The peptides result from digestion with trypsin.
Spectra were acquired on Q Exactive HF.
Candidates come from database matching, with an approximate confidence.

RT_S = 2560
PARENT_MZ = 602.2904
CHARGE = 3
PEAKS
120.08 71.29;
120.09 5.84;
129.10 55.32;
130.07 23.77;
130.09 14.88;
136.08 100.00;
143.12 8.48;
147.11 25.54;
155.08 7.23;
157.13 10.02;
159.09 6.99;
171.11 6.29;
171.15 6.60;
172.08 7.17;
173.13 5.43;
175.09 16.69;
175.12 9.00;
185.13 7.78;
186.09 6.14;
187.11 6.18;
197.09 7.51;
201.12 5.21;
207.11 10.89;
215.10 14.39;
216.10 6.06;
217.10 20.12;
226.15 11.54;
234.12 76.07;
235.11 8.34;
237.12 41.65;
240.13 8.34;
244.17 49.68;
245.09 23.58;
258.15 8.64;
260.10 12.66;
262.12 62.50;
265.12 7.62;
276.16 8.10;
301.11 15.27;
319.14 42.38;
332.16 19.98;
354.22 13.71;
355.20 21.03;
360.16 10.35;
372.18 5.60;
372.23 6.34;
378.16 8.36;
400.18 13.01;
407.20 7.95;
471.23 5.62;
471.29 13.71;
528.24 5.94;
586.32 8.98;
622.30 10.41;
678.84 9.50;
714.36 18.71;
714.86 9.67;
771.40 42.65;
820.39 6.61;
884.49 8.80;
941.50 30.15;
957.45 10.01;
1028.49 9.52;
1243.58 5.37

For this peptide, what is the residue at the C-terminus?
Lysine, written K.

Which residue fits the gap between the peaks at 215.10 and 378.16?
Here the gap is 163.06, a match for tyrosine (Y) with its residue mass of 163.06.

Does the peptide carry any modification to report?
Yes, report acetylation on the N-terminus.

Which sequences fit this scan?
(ac)-ATYALSQAHREQMEK, 99%

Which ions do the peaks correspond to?
129.10 (y1-H2O); 130.09 (y1-NH3); 136.08 (imm Y); 147.11 (y1); 187.11 (a2); 197.09 (b2-H2O); 215.10 (b2); 258.15 (y2-H2O); 276.16 (y2); 360.16 (b3-H2O); 378.16 (b3); 407.20 (y3); 622.30 (y10 2+); 678.84 (y11 2+); 714.36 (y12 2+); 820.39 (y6); 957.45 (y7); 1028.49 (y8); 1243.58 (y10)
Further peaks fit a co-eluting peptide: NFGIGQDVQPK, 2+, precursor 601.81. Ions: 244.17 (y2); 262.12 (b2); 319.14 (b3); 471.29 (y4); 586.32 (y5); 771.40 (y7); 884.49 (y8); 941.50 (y9)